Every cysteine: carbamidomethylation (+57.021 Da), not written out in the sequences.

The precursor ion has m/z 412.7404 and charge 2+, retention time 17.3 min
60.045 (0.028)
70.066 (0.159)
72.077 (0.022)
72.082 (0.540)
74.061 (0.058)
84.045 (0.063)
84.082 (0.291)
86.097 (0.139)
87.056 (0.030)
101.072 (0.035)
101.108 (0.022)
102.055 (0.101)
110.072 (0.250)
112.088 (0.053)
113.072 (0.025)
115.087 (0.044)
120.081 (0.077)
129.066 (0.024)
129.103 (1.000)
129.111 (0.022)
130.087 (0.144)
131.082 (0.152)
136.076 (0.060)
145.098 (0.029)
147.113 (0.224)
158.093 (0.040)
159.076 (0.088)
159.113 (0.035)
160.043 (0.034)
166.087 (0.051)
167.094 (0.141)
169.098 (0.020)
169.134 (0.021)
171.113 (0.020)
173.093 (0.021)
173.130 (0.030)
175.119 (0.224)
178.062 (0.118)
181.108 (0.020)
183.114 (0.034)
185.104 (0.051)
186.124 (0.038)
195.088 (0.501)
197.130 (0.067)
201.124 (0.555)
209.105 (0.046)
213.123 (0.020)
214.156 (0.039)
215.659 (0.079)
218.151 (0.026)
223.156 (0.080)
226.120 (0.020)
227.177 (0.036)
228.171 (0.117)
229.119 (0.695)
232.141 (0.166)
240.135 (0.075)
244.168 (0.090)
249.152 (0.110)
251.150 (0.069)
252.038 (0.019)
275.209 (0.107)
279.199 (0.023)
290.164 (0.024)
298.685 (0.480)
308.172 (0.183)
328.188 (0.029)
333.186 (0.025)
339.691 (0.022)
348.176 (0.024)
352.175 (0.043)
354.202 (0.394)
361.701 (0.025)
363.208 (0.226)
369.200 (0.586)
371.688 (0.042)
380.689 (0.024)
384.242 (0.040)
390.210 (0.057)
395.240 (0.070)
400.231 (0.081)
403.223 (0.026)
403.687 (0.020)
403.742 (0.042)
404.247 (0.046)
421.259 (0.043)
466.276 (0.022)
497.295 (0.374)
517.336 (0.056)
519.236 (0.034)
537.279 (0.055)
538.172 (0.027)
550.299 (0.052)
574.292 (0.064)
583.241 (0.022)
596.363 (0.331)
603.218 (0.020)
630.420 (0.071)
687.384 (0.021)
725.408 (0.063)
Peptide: VEVKHGR (prob. 99%)
Molecular formula: C35H61N13O10
Calculated mass: 823.4664 Da
Intensity explained: 57%
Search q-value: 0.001
Precursor neutral mass: 823.466 Da
Termini: one end was not made by the enzyme
Residues the ladder does not order: none
Ions assigned: 72.082 [Imm-V]; 84.045 [Imm-E-H2O]; 84.082 [Imm-K-NH3]; 101.108 [Imm-K]; 102.055 [Imm-E]; 110.072 [Imm-H]; 112.088 [Imm-R-NH3]; 158.093 [y1-NH3]; 167.094 [internal-HG-CO]; 175.119 [y1]; 195.088 [internal-HG]; 201.124 [a2]; 228.171 [internal-VK]; 229.119 [b2]; 232.141 [y2]; 249.152 [y4^2]; 298.685 [y5^2]; 328.188 [b3]; 352.175 [y3-NH3]; 354.202 [y6-H2O^2]; 363.208 [y6^2]; 369.200 [y3]; 497.295 [y4]; 596.363 [y5]; 725.408 [y6]

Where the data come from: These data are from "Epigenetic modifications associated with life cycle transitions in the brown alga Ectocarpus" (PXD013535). The biological source of the sample is Ectocarpus siliculosus. Experimental condition: strain: Ec32; material: histones from isolated nuclei; extract: acid-extracted histones, SDS-PAGE gel band, protease digest. The protein sample was treated with trypsin for digestion. Mass spectrometer: Q Exactive HF-X. Fragmentation method: HCD.